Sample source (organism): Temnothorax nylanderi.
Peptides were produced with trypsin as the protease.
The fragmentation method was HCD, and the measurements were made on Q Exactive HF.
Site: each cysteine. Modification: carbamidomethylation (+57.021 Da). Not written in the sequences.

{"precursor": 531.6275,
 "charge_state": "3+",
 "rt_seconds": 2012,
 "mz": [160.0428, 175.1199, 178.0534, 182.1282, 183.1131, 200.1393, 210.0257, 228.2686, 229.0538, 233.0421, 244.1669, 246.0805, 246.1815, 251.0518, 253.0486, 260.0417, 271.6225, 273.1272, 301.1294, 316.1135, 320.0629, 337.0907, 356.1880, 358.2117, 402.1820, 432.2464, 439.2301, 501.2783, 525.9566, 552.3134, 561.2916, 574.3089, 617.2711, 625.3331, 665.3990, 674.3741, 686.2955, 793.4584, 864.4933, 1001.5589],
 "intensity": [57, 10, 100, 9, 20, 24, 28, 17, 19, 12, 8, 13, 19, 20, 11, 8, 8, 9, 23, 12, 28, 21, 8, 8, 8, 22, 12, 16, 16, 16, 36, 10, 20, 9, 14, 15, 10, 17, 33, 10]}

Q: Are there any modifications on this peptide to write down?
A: No, none to report.

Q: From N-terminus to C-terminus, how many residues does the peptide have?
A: Length: 13 residues.

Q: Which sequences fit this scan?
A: QVVQHHAQLIYTR
How sure: confident, 99%

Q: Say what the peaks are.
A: 175.1199 is y1, 200.1393 is a2, 356.1880 is b6-H2O++, 439.2301 is y3, 501.2783 is y8++, 525.9566 is parent-NH3+++, 552.3134 is y4, 561.2916 is y9-NH3++, 574.3089 is b5-H2O, 625.3331 is y10-NH3++, 665.3990 is y5, 674.3741 is y11-H2O++, 793.4584 is y6, 864.4933 is y7, 1001.5589 is y8

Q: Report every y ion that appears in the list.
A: y1, y3, y4, y5, y6, y7 and y8.